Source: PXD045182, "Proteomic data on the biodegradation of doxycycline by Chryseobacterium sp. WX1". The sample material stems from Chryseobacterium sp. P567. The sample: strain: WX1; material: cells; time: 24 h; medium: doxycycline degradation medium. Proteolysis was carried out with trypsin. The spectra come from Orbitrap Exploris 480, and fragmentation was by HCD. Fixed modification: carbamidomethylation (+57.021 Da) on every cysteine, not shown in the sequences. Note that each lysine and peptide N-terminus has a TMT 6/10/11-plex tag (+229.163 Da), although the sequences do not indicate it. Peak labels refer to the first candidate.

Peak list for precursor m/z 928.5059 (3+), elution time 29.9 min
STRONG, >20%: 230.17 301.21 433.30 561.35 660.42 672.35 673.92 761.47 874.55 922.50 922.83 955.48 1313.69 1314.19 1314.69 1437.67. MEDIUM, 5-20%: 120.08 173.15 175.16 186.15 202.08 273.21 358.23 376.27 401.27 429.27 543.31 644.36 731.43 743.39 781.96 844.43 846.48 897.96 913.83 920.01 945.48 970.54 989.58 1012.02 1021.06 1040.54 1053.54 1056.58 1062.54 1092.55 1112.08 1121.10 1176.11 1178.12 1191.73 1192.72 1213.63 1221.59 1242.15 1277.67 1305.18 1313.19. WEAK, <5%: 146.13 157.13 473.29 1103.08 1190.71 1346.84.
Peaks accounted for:
120.08 → immonium F
230.17 → tag ion
273.21 → a_1+
301.21 → b_1+
358.23 → b_2+
376.27 → y_1+
401.27 → a_3+
429.27 → b_3+
433.30 → y_2+
473.29 → int(DK)
543.31 → b_4+
561.35 → y_3+
644.36 → a_5+
660.42 → y_4+
672.35 → b_5+
673.92 → y_8++
731.43 → y_9++
743.39 → b_6+
761.47 → y_5+
781.96 → y_10++
844.43 → b_7+
846.48 → y_11++
874.55 → y_6+
897.96 → b_13++
920.01 → y_12++
922.50 → prec-H2O+++
922.83 → prec-NH3+++
945.48 → b_8+
955.48 → b_14++
970.54 → y_13++
989.58 → y_7+
1012.02 → b_15++
1021.06 → y_14++
1053.54 → b_16-H2O++
1056.58 → y_15++
1062.54 → b_16++
1092.55 → b_9+
1103.08 → b_17-H2O++
1112.08 → b_17++
1121.10 → y_16++
1176.11 → b_18++
1178.12 → y_17++
1213.63 → y_18++
1221.59 → b_10+
1242.15 → y_19++
1346.84 → y_8+
1437.67 → b_12+
First choice: AGANEATTFETDKDLTVQGK - 0.50; else AGANEATTFETDKDITVQGK - 0.50